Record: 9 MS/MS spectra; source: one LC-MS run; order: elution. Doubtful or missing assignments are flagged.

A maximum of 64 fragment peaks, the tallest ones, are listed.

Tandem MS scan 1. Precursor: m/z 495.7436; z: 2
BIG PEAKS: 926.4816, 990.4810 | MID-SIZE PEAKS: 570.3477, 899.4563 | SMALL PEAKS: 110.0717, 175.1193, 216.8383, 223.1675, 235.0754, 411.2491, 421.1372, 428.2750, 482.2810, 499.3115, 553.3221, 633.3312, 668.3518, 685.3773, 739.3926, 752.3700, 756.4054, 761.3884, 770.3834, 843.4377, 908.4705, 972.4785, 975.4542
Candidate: not identified

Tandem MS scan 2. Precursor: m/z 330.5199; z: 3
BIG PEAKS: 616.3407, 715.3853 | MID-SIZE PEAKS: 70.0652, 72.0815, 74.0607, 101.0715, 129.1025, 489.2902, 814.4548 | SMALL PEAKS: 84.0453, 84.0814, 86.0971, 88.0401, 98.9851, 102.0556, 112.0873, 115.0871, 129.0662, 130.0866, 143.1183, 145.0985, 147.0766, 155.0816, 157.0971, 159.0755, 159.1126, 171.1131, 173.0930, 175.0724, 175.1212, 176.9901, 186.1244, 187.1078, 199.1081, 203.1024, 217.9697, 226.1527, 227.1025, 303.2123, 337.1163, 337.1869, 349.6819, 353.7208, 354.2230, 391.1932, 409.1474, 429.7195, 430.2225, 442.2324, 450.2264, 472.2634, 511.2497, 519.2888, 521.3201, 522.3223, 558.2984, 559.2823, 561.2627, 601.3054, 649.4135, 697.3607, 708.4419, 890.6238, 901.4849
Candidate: not identified

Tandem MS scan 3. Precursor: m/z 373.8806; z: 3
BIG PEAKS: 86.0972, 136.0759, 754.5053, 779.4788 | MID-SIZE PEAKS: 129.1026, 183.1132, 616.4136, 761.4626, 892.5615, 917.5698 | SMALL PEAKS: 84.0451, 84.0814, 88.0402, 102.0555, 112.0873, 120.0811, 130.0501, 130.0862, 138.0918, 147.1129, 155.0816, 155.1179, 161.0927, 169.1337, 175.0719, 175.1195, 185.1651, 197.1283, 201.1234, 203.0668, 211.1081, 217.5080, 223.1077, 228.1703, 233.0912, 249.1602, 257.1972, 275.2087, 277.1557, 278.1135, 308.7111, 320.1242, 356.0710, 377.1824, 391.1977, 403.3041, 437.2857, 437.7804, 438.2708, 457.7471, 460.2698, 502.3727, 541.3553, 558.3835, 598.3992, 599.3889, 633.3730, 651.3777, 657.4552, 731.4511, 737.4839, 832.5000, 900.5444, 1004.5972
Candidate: DSYPVVKRR (prob. 0.90)
Formula: C49H82N16O14
Precursor mass error: +0.3 ppm
Explained intensity: 40%
Stretches of unproven order: V6-R8
Identified fragments:
- 175.1195: y(1)
- 558.3835: y(4)
- 657.4552: y(5)
- 754.5053: y(6)
- 917.5698: y(7)
- 1004.5972: y(8)
- 203.0668: b(2)
- 541.3553: y(4)-NH3
- 737.4839: y(6)-NH3
- 900.5444: y(7)-NH3
- 88.0402: a(1)
- 175.0719: a(2)
- 84.0814: imm K-NH3
- 112.0873: imm R-NH3
- 136.0759: imm Y

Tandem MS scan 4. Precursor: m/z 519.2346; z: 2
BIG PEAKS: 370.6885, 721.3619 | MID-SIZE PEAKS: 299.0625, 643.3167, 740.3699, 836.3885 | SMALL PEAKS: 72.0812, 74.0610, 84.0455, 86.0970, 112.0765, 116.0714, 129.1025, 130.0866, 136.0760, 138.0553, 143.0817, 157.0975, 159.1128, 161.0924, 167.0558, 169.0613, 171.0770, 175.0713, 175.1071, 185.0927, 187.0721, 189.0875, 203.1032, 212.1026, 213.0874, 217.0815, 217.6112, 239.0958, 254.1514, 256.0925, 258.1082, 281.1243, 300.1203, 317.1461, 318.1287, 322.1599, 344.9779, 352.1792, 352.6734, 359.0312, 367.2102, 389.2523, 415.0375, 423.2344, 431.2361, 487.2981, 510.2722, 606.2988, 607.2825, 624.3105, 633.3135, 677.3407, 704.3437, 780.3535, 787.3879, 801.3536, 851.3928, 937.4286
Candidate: DAAM(ox)EDLTR (prob. 0.40)
Identified fragments:
- 389.2523: y(3)
- 633.3135: y(5)
- 780.3535: y(6)
- 851.3928: y(7)
- 187.0721: b(2)
- 258.1082: b(3)
- 169.0613: b(2)-H2O
- 74.0610: imm T
- 84.0455: imm E-H2O
- 86.0970: imm L/I

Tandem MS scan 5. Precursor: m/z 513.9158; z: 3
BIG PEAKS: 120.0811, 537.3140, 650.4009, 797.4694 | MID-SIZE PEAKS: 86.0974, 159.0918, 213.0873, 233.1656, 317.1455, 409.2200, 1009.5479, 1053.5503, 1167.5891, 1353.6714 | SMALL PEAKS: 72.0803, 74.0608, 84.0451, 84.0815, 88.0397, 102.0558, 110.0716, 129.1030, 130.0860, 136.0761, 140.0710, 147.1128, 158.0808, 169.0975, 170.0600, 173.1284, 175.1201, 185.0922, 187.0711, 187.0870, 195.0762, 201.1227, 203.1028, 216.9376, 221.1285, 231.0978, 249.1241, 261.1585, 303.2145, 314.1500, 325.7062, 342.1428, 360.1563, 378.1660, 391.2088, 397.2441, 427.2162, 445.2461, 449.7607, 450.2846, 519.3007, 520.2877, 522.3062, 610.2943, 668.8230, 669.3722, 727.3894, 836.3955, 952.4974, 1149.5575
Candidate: DAWNTVSRAYNSR (prob. 0.75)
Identified fragments:
- 175.1201: y(1)
- 610.2943: y(5)
- 427.2162: y(7)++
- 952.4974: y(8)
- 1053.5503: y(9)
- 1167.5891: y(10)
- 1353.6714: y(11)
- 187.0711: b(2)
- 836.3955: y(7)-NH3
- 668.8230: y(11)-NH3++
- 88.0397: a(1)
- 391.2088: internal RAY
- 72.0803: imm V
- 74.0608: imm T
- 136.0761: imm Y
- 159.0918: imm W

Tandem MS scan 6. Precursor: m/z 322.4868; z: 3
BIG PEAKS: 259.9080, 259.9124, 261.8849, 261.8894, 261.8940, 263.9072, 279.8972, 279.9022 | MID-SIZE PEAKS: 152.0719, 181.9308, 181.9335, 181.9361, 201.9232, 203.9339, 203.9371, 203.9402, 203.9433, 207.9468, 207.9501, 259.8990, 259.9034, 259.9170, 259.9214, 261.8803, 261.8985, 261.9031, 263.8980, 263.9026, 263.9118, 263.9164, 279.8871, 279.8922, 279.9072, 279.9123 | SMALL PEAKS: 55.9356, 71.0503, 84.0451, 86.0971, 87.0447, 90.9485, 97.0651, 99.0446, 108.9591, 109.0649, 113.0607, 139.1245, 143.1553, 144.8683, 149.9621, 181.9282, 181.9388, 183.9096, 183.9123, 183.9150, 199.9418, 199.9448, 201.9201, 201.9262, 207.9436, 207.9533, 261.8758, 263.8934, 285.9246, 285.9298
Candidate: none found

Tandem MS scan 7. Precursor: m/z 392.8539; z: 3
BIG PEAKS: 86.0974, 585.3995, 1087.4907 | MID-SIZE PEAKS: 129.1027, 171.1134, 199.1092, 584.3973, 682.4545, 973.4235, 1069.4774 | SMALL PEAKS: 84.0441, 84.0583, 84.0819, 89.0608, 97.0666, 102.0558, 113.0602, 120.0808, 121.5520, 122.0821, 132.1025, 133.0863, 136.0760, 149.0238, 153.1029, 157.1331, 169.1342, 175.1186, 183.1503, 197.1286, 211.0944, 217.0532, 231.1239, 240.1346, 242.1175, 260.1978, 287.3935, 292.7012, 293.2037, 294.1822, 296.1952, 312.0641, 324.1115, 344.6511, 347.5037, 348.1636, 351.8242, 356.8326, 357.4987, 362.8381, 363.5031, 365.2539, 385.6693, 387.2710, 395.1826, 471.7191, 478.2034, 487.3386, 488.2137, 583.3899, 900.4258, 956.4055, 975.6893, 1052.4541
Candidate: not identified

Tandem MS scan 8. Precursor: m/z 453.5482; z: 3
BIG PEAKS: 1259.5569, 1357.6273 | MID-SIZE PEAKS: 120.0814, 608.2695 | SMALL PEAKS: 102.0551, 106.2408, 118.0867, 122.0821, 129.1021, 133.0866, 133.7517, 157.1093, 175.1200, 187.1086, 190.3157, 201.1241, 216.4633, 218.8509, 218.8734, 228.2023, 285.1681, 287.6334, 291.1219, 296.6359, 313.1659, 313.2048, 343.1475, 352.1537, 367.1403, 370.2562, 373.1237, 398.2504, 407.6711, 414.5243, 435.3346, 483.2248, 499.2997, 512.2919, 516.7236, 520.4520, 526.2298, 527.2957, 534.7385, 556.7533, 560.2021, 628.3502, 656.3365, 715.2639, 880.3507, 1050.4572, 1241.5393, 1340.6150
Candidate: not identified

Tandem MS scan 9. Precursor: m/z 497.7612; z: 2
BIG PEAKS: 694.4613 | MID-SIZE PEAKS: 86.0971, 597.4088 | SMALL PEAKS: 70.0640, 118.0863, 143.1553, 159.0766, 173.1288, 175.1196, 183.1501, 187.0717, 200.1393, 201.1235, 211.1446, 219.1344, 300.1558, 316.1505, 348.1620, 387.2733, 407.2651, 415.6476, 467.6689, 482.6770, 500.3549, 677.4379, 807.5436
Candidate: unassigned

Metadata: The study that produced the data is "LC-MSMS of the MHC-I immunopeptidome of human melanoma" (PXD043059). Species of origin: Homo sapiens. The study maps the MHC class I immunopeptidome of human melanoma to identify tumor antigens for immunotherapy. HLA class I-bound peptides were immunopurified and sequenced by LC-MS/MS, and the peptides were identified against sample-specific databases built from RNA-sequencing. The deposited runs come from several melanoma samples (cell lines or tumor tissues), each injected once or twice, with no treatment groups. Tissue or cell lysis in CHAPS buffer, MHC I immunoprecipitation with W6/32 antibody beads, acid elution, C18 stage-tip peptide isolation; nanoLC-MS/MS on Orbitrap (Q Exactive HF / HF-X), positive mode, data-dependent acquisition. The experiment did not involve protease digestion of the sample.